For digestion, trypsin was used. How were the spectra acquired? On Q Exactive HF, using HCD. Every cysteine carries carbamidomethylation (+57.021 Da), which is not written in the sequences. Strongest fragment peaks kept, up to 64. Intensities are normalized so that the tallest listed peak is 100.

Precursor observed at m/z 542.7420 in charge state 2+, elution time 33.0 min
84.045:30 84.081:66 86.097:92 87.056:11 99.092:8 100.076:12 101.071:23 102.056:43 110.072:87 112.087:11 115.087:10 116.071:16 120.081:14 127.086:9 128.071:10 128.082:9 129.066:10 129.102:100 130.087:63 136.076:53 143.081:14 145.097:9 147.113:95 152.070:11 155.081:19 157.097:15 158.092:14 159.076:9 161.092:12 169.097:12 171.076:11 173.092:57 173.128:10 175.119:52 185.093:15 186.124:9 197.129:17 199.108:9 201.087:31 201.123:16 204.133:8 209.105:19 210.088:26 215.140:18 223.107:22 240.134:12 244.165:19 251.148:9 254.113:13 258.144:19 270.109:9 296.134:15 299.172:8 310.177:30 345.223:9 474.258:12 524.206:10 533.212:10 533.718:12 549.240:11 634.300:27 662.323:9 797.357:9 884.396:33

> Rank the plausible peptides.
AESYCEAVR [confident, 99%]

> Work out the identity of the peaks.
84.045	immonium E-H2O
102.056	immonium E
112.087	immonium R-NH3
136.076	immonium Y
158.092	y1-NH3
173.092	a2
175.119	y1
201.087	b2
270.109	b3-H2O
345.223	y3
474.258	y4
634.300	y5
797.357	y6
884.396	y7

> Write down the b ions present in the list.
b2.

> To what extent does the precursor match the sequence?
Theoretical m/z = 542.7400, thus error = +3.6 ppm.

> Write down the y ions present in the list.
y1, y3, y4, y5, y6 and y7.